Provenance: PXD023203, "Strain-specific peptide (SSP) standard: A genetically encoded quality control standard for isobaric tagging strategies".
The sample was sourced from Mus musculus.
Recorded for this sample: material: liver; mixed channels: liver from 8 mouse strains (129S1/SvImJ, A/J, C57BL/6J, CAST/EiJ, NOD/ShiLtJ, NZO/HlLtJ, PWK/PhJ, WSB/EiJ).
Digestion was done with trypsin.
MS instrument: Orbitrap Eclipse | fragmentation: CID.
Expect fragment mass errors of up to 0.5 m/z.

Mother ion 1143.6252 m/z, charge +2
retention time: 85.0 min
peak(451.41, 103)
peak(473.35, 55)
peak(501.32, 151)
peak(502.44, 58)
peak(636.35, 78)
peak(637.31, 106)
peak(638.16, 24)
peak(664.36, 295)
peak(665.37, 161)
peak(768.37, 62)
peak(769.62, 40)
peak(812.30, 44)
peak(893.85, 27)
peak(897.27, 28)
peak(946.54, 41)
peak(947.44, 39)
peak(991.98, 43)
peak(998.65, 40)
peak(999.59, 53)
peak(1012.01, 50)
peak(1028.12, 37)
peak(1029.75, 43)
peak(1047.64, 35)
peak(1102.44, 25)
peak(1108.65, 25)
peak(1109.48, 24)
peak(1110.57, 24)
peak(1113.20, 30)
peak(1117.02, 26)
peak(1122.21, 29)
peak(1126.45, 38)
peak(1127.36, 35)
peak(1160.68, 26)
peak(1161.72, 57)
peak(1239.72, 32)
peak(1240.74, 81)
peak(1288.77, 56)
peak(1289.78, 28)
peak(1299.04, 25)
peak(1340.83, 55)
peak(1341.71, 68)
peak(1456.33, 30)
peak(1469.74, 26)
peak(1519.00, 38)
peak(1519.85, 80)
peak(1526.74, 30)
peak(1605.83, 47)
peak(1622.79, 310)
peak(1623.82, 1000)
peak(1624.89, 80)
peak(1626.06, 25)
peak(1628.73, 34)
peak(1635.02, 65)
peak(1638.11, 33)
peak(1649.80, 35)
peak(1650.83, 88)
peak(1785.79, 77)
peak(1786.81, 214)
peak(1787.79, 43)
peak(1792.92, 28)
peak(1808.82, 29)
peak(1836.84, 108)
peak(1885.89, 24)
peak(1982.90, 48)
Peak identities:
* 451.41 = y1
* 637.31 = y2
* 768.37 = y3
* 897.27 = y4
* 998.65 = y5
* 1126.45 = y6
* 1239.72 = y7
* 1340.83 = y8
* 1622.79 = y11
* 1785.79 = y12
* 501.32 = b2
* 664.36 = b3
* 946.54 = b6
* 1047.64 = b7
* 1160.68 = b8
* 1288.77 = b9
* 1649.80 = b12
* 1108.65 = y6-18
* 1605.83 = y11-17
* 473.35 = a2
* 636.35 = a3
* 502.44 = b2 iso1
* 638.16 = y2 iso1
* 665.37 = b3 iso1
* 1289.78 = b9 iso1
Possible peptides:
- [+304.2071]-PVYPGQTLQTEMWK[+304.2071]	high
PTMs: a TMTpro tag on the N-terminus and a TMTpro tag on K14
Calculated monoisotopic mass: 2285.2375 Da
Explained intensity: 41%
Bond coverage: 10 of 13
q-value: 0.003
From protein: Peroxisomal multifunctional enzyme type 2 (Hsd17b4, P51660)
Order taken from the database: P1-V2, P4-Q6